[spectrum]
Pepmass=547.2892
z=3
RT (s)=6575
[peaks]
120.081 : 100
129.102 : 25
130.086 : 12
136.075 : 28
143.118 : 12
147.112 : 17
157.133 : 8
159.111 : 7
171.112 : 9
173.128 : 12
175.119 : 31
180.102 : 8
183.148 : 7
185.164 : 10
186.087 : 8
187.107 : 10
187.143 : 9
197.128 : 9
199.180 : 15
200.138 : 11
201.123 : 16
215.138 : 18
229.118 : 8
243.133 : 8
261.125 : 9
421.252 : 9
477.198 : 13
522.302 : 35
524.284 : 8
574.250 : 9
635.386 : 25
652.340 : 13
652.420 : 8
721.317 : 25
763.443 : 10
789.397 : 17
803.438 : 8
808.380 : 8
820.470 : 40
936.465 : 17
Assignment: LM[+15.9949]TDPFVGQLTFVR - confident
Chemical formula: C75H118N18O21S; Theoretical neutral mass: 1638.8440 Da; Mass error: +1.1 ppm; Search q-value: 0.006; Precursor neutral mass: 1638.846 Da
Matched peaks: {"120.081": "immonium F", "175.119": "y1", "186.087": "internal GQ", "187.143": "internal LT-CO", "197.128": "b2-CH4SO", "215.138": "internal LT", "261.125": "b2", "421.252": "y3", "477.198": "b4", "522.302": "y4", "574.250": "b5", "635.386": "y5", "721.317": "b6", "763.443": "y6", "803.438": "y7-NH3", "820.470": "y7"}
Probable second peptide in the scan: LEEHLEGIVNIFHQYSVR (4+), giving b2 243.133, y4 524.284, y5 652.340, y6 789.397, b7 808.380, y7 936.465

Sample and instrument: The protease here was trypsin. For these measurements the instrument was Q Exactive Plus and fragmentation was done by HCD.